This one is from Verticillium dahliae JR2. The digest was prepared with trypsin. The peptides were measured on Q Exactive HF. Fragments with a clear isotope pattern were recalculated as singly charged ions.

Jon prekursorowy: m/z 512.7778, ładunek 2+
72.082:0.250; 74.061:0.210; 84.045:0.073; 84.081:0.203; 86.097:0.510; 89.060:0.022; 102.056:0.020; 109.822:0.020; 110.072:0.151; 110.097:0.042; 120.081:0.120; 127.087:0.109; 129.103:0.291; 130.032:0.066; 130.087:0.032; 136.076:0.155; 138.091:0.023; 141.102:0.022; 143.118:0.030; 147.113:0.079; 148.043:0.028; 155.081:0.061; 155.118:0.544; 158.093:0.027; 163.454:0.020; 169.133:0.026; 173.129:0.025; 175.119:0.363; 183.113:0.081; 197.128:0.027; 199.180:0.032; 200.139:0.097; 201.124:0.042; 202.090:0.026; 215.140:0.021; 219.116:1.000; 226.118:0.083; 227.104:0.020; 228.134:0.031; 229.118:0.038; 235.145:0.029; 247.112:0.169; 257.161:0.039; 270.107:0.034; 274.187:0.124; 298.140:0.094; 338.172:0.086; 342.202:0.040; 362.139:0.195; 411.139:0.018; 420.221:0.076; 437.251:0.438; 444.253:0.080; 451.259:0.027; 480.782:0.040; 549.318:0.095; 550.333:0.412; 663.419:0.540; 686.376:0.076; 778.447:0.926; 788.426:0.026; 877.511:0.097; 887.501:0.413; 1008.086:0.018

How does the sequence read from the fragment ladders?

The uncharged mass of the precursor at m/z 512.7778 (2+) is 1023.541 Da.

The y ions, taken from the C-terminus, build up from water plus a proton (19.018):
y1 175.119: +156.101 = R
y2 274.187: +99.068 = V
y3 437.251: +163.064 = Y
y4 550.333: +113.082 = L/I
y5 663.419: +113.086 = L/I
y6 778.447: +115.028 = D
y7 877.511: +99.064 = V
The whole peptide (MH+) lies 147.04 above the last y ion, matching M(+15.99)

b fragments, read from the N-terminus, starting with one proton (1.007):
b2 247.112: +246.105 = tentatively M(+15.99) + V, order unknown
b3 362.139: +115.027 = D

Peptide: M(+15.99)VDLLYVR | calculated mass: 1023.542 Da. The masses do not tell L from I, so that choice is not read from the ladders.

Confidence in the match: 99%
Assigned peaks:
175.12 → y1
274.19 → y2
437.25 → y3
550.33 → y4
663.42 → y5
778.45 → y6
877.51 → y7
247.11 → b2
362.14 → b3
158.09 → y1-NH3
257.16 → y2-NH3
420.22 → y3-NH3
183.11 → b2-CH4SO
298.14 → b3-CH4SO
219.12 → a2
480.78 → precursor-CH4SO 2+
201.12 → int(DL-CO)
229.12 → int(DL)
342.20 → int(DLL)
72.08 → imm. V
86.10 → imm. L/I
136.08 → imm. Y